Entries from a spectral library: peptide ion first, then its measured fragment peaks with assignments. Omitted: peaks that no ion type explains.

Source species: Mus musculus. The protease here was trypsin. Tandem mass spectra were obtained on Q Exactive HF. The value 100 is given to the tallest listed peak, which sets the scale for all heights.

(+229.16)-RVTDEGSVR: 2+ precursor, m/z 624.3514
112.088 ; intensité 12 R-17 immonium
158.093 ; intensité 21 y1-17
175.119 ; intensité 100 y1
230.171 ; intensité 25 tag ion
257.161 ; intensité 12 y2-17
274.188 ; intensité 7 y2
351.211 ; intensité 23 b4^2
386.272 ; intensité 18 b1
418.242 ; intensité 45 y4
444.244 ; intensité 7 b6^2
468.314 ; intensité 8 b2-17
478.754 ; intensité 10 b7-18^2
487.760 ; intensité 13 b7^2
529.274 ; intensité 17 y5-18
547.285 ; intensité 94 y5
569.361 ; intensité 6 b3-17
615.344 ; intensité 11 precursor-18^2
615.837 ; intensité 77 precursor-17^2
662.314 ; intensité 6 y6
684.389 ; intensité 45 b4-17
701.416 ; intensité 63 b4
763.358 ; intensité 9 y7
813.432 ; intensité 12 b5-17
830.461 ; intensité 8 b5
862.428 ; intensité 30 y8
870.455 ; intensité 12 b6-17
887.476 ; intensité 6 b6
946.519 ; intensité 17 a7
956.496 ; intensité 9 b7-18
957.486 ; intensité 15 b7-17
974.514 ; intensité 15 b7
Confidence: firm

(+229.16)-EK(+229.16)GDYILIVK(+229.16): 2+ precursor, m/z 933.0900
230.171 ; intensité 100 tag ion
331.218 ; intensité 4 a1
359.214 ; intensité 7 b1
376.276 ; intensité 39 y1
475.345 ; intensité 24 y2
526.296 ; intensité 13 b5^2
530.315 ; intensité 3 internal K(+229.16)GD
582.838 ; intensité 20 b6^2
588.429 ; intensité 12 y3
639.380 ; intensité 21 b7^2
688.478 ; intensité 5 a2
695.923 ; intensité 3 b8^2
701.513 ; intensité 12 y4
716.474 ; intensité 8 b2
753.986 ; intensité 4 y9^2
773.496 ; intensité 3 b3
814.599 ; intensité 4 y5
888.521 ; intensité 46 b4
977.662 ; intensité 8 y6
1023.590 ; intensité 6 a5
1051.586 ; intensité 21 b5
1136.675 ; intensité 12 a6
1149.705 ; intensité 3 y8
1164.669 ; intensité 24 b6
1249.759 ; intensité 6 a7
1277.754 ; intensité 27 b7
1362.846 ; intensité 3 a8
1390.838 ; intensité 13 b8
1489.903 ; intensité 6 b9
Confidence: firm

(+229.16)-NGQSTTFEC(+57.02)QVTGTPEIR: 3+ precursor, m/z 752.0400
101.072 ; intensité 16 Q immonium
102.056 ; intensité 12 E immonium
120.081 ; intensité 100 F immonium
133.043 ; intensité 30 C(cam) immonium
158.093 ; intensité 17 y1-17
175.119 ; intensité 66 y1
199.108 ; intensité 9 internal TP
221.129 ; intensité 12 internal TF-28
227.103 ; intensité 31 internal PE
230.171 ; intensité 64 tag ion
249.123 ; intensité 14 internal TF
271.177 ; intensité 15 y2-17
277.119 ; intensité 14 internal FE
288.204 ; intensité 57 y2
289.097 ; intensité 27 internal C(+57.02)Q
340.187 ; intensité 9 internal PEI
344.214 ; intensité 14 b1
401.237 ; intensité 12 b2
497.273 ; intensité 27 y4-17
501.299 ; intensité 24 a3
514.300 ; intensité 38 y4
529.294 ; intensité 45 b3
588.331 ; intensité 10 a4
598.316 ; intensité 9 b4-18
615.349 ; intensité 8 y5
616.326 ; intensité 32 b4
672.369 ; intensité 40 y6
689.380 ; intensité 12 a5
699.363 ; intensité 17 b5-18
717.375 ; intensité 35 b5
755.407 ; intensité 10 y7-18
773.417 ; intensité 86 y7
790.427 ; intensité 16 a6
800.412 ; intensité 49 b6-18
818.422 ; intensité 58 b6
872.484 ; intensité 32 y8
937.498 ; intensité 14 a7
947.482 ; intensité 10 b7-18
965.492 ; intensité 22 b7
983.518 ; intensité 10 y9-17
1000.545 ; intensité 14 y9
1094.535 ; intensité 29 b8
1160.579 ; intensité 8 y10
Confidence: firm

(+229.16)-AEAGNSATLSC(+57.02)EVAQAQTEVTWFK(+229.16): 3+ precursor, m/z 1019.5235
101.072 ; intensité 10 Q immonium
102.056 ; intensité 8 E immonium
133.043 ; intensité 10 C(cam) immonium
183.113 ; intensité 7 internal LS-18
200.103 ; intensité 29 internal AQ
201.124 ; intensité 10 internal LS
213.088 ; intensité 8 internal TE-18
230.171 ; intensité 70 tag ion
231.098 ; intensité 9 internal TE
248.070 ; intensité 19 internal SC(+57.02)
273.213 ; intensité 8 a1
290.081 ; intensité 23 internal C(+57.02)E
301.208 ; intensité 26 b1
376.276 ; intensité 95 y1
377.113 ; intensité 22 internal SC(+57.02)E
389.150 ; intensité 11 internal C(+57.02)EV
430.251 ; intensité 25 b2
501.288 ; intensité 17 b3
523.345 ; intensité 100 y2
558.310 ; intensité 13 b4
672.354 ; intensité 41 b5
709.425 ; intensité 60 y3
741.374 ; intensité 12 b6-18
759.385 ; intensité 42 b6
802.428 ; intensité 11 a7
810.473 ; intensité 66 y4
812.406 ; intensité 10 b7-18
830.423 ; intensité 63 b7
903.477 ; intensité 13 a8
909.541 ; intensité 27 y5
913.460 ; intensité 54 b8-18
931.471 ; intensité 76 b8
1016.561 ; intensité 8 a9
1026.543 ; intensité 18 b9-18
1038.586 ; intensité 17 y6
1044.555 ; intensité 37 b9
1113.574 ; intensité 12 b10-18
1131.587 ; intensité 24 b10
1139.632 ; intensité 20 y7
1267.689 ; intensité 9 y8
1338.731 ; intensité 11 y9
1420.660 ; intensité 19 b12
1519.731 ; intensité 9 b13
Confidence: firm

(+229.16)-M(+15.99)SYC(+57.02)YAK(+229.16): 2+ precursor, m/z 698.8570
133.043 ; intensité 4 C(cam) immonium
136.076 ; intensité 6 Y immonium
230.171 ; intensité 100 tag ion
376.276 ; intensité 31 y1
377.207 ; intensité 4 b1
400.240 ; intensité 14 b2-64
447.314 ; intensité 21 y2
563.304 ; intensité 11 b3-64
610.377 ; intensité 18 y3
666.856 ; intensité 51 precursor-64^2
723.335 ; intensité 20 b4-64
770.408 ; intensité 13 y4
886.399 ; intensité 11 b5-64
933.472 ; intensité 15 y5
957.436 ; intensité 8 b6-64
1020.504 ; intensité 13 y6
Confidence: firm